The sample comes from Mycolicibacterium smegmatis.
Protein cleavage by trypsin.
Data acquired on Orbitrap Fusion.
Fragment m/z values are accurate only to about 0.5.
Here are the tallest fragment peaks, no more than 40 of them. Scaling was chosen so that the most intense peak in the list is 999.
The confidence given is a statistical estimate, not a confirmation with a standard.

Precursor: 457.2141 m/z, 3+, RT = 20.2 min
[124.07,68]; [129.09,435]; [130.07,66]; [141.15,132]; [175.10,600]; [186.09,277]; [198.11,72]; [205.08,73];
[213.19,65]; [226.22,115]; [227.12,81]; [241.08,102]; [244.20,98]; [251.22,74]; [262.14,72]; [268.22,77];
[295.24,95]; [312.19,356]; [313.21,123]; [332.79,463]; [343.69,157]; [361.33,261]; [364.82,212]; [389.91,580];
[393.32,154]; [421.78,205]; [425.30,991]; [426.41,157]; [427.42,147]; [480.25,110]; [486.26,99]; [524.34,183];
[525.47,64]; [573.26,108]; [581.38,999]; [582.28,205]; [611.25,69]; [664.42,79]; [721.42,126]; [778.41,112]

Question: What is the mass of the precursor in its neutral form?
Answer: The expression (m/z − 1.00728) × 3 evaluates to 1368.620 Da.

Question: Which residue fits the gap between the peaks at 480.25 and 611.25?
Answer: The two peaks differ by 131.00; this matches methionine (M), residue mass 131.04.

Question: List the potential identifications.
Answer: GDVHAMVSSSSHR (almost certain, 99%)

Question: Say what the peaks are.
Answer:
mz,ion
175.10,y1
205.08,b4++
241.08,b5++
295.24,y2-NH3
312.19,y2
480.25,b5
486.26,y4
573.26,y5
611.25,b6

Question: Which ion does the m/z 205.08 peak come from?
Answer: m/z 205.08, ion b4++, the first 4 residues (GDVH), charge 2+.

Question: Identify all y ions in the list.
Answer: y1, y2, y4 and y5.

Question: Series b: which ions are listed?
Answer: b4, b5 and b6.

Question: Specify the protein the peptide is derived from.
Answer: SnoaL-like domain-containing protein (MSMEI_2826, I7FCP2), residues 86 to 98; the same sequence is also encoded elsewhere (other genes: 1).